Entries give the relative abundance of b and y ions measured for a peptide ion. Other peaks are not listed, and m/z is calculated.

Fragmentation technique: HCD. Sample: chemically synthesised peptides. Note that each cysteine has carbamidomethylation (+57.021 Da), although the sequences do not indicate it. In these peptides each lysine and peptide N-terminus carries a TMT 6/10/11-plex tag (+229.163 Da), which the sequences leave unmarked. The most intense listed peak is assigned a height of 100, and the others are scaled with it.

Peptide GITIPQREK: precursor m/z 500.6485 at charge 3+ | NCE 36
287.19 3 b1
331.21 1 y3^2
376.28 7 y1
400.28 6 b2
443.77 5 y5^2
498.31 3 b7^2
501.32 100 b3
505.32 8 y2
550.83 3 y7^2
562.83 2 b8^2
607.38 2 y8^2
614.41 16 b4
886.53 5 y5

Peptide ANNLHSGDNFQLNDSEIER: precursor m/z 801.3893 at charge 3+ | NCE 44
175.12 28 y1
301.21 14 b1
304.16 5 y2
390.22 7 b5^2
415.25 30 b2
417.25 9 y3
433.74 5 b6^2
462.25 2 b7^2
519.76 8 b8^2
529.29 100 b3
546.29 3 y4
576.78 5 b9^2
633.32 24 y5
642.38 51 b4
650.32 2 b10^2
748.35 3 y6
779.44 5 b5
862.39 6 y7
975.47 6 y8
1038.52 1 b8
1103.53 1 y9
1250.60 2 y10
1364.64 2 y11

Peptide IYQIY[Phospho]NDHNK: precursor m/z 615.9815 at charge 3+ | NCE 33
314.19 79 y3^2
343.25 26 b1
371.71 20 y4^2
376.28 56 y1
428.73 13 y5^2
490.32 100 y2
506.32 18 b2
550.24 12 y6^2
627.38 29 y3
634.38 44 b3
670.81 5 y8^2
678.81 23 b8^2
735.83 18 b9^2
742.40 12 y4
747.46 34 b4
752.35 23 y9^2
856.45 10 y5
990.49 7 b5
1099.48 5 y6
1104.53 8 b6
1219.56 28 b7

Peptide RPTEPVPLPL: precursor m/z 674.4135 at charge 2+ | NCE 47
229.15 100 y2
342.24 1 y3
386.27 23 b1
405.74 51 b5^2
455.27 12 b6^2
503.80 6 b7^2
584.37 2 b3
713.41 17 b4
810.47 5 b5
909.54 9 b6
1006.59 2 b7

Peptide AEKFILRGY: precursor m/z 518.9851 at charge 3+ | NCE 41
182.08 19 y1
239.10 10 y2
301.21 14 b1
394.26 46 b3^2
395.20 9 y3
430.25 14 b2
467.79 100 b4^2
508.29 12 y4
524.33 75 b5^2
563.35 12 y7^2
580.88 32 b6^2
621.37 13 y5
627.87 11 y8^2
768.44 14 y6
934.58 4 b4

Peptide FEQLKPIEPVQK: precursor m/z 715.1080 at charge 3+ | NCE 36
350.73 5 y4^2
376.28 27 y1
377.24 13 b1
504.33 31 y2
506.28 20 b2
520.32 2 y7^2
552.84 100 b5^2
601.37 8 b6^2
603.40 9 y3
634.34 24 b3
657.91 28 b7^2
698.95 12 y8^2
700.46 96 y4
722.43 59 b8^2
747.42 20 b4
755.49 5 y9^2
770.96 7 b9^2
819.52 7 y10^2
820.49 9 b10^2
829.50 21 y5
884.04 7 y11^2
884.52 13 b11^2
942.58 5 y6
1039.63 56 y7
1104.68 13 b5
1314.82 2 b7
1396.89 1 y8
1443.86 5 b8

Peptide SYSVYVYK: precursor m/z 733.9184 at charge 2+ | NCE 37
317.20 67 b1
376.28 100 y1
480.27 39 b2
539.34 90 y2
567.30 82 b3
638.41 61 y3
666.37 71 b4
801.47 60 y4
829.43 80 b5
900.54 26 y5
928.50 37 b6
987.57 18 y6
1091.56 14 b7
1150.63 8 y7